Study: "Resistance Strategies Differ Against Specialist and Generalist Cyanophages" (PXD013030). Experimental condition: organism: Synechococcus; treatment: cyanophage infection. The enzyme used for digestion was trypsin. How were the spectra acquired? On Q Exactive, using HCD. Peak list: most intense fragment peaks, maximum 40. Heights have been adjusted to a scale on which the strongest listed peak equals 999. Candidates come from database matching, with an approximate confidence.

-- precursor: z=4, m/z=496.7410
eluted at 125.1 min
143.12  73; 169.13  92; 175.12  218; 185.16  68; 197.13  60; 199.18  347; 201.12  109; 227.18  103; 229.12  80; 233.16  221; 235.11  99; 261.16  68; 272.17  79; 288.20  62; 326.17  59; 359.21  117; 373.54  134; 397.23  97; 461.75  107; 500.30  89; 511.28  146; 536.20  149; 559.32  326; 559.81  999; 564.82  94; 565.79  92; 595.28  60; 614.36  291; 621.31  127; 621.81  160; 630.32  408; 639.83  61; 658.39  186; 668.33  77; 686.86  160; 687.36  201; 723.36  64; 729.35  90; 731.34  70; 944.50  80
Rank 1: FSDADLGC(cam)PVELPHRDR
Confidence: confident, 99%
Also possible: none close
Calculated monoisotopic mass: 1982.9269 Da
Backbone bonds with an ion: 9 of 16
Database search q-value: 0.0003
Precursor neutral mass: 1982.935 Da
Stretches of unproven order: F1-S2, D3-D5, L12-D16
Fragment matches:
y1: 175.12
y6^2: 397.23
y7^2: 461.75
y8^2: 511.28
y9^2: 559.81
y9^3: 373.54
y10^2: 639.83
y11^2: 668.33
b2: 235.11
b5: 536.20
int PVE: 326.17